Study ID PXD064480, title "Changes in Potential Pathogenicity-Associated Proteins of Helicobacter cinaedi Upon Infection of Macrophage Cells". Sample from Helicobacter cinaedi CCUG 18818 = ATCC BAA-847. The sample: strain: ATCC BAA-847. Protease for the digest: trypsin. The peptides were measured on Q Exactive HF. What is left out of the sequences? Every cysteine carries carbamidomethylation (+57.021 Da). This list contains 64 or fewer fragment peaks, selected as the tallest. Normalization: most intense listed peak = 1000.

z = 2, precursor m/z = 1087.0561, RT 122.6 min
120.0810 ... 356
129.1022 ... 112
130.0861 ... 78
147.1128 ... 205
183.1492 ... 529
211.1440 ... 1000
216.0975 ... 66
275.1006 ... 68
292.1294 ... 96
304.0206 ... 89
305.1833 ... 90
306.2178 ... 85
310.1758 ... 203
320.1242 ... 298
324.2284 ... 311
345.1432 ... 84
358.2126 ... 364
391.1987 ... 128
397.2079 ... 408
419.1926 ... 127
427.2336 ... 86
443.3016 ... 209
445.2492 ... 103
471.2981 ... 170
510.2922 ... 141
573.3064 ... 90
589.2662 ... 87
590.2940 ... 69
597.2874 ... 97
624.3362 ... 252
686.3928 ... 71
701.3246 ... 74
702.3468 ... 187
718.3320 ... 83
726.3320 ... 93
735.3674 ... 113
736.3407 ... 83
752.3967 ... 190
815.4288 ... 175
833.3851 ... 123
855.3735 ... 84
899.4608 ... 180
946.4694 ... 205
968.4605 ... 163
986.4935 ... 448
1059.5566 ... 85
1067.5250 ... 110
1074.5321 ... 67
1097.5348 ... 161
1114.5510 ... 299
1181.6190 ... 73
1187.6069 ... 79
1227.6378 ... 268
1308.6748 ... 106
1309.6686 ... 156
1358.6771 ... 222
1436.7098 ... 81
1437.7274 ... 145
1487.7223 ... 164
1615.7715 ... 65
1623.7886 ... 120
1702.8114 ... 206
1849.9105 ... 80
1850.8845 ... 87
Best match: LPLFSQEMLQSFQNLSYK - 0.99
PTMs: none; Elemental formula: C100H153N23O29S; Error: +2.4 ppm; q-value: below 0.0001; Protein: Threonine synthase (thrC, A0AAI8MLT5); Neutral mass: 2172.098 Da; Residues the ladder does not order: L1-P2
Ions assigned:
m/z 120.0810: immonium F
m/z 129.1022: y1-H2O
m/z 130.0861: y1-NH3
m/z 147.1128: y1
m/z 183.1492: a2
m/z 211.1440: b2
m/z 216.0975: int SQ
m/z 306.2178: b3-H2O
m/z 310.1758: y2
m/z 324.2284: b3
m/z 345.1432: int SQE
m/z 358.2126: int PLF
m/z 397.2079: y3
m/z 443.3016: a4
m/z 471.2981: b4
m/z 510.2922: y4
m/z 573.3064: int PLFSQ
m/z 624.3362: y5
m/z 686.3928: b6
m/z 702.3468: int PLFSQE
m/z 735.3674: y6-NH3
m/z 752.3967: y6
m/z 815.4288: b7
m/z 899.4608: y7
m/z 946.4694: b8
m/z 986.4935: y8
m/z 1059.5566: b9
m/z 1097.5348: y9-NH3
m/z 1114.5510: y9
m/z 1187.6069: b10
m/z 1227.6378: y10
m/z 1358.6771: y11
m/z 1487.7223: y12
m/z 1615.7715: y13
m/z 1702.8114: y14